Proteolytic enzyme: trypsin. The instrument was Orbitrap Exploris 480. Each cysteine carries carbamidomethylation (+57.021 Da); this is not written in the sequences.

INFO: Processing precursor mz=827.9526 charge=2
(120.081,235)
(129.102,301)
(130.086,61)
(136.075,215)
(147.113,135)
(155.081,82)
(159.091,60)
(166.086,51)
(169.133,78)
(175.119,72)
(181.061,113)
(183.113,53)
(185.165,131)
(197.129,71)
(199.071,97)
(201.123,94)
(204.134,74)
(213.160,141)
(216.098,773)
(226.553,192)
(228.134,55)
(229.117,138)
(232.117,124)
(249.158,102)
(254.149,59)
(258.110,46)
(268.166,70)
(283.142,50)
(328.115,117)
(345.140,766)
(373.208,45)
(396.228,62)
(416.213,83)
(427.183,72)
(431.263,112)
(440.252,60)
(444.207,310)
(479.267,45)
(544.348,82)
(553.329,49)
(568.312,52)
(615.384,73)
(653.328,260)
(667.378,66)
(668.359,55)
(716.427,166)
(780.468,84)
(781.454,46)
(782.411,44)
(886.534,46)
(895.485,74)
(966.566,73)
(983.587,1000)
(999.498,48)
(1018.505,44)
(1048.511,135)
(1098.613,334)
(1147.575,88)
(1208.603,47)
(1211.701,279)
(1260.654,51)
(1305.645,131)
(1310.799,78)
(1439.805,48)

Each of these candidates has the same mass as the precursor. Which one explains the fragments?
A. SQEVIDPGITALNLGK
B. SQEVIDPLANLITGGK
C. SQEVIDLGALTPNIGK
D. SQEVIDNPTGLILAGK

Best fit: A
Series b and y, matched ions: 14 for A, 10 for B, 10 for C and 9 for D.

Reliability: 0.99
Labelled peaks: y1-H2O (129.102), y1-NH3 (130.086), y1 (147.113), int(PG) (155.081), int(VI-CO) (185.165), b2-NH3 (199.071), int(EV-CO) (201.123), y2 (204.134), int(VI) (213.160), b2 (216.098), int(LN) (228.134), int(EV) (229.117), int(QE) (258.110), int(PGI) (268.166), b3-NH3 (328.115), b3 (345.140), a4 (416.213), b4-NH3 (427.183), y4 (431.263), int(PGITA) (440.252), b4 (444.207), y5 (544.348), y6 (615.384), y7 (716.427), y9 (886.534), y10-NH3 (966.566), y10 (983.587), y11 (1098.613), y12 (1211.701), y14 (1439.805)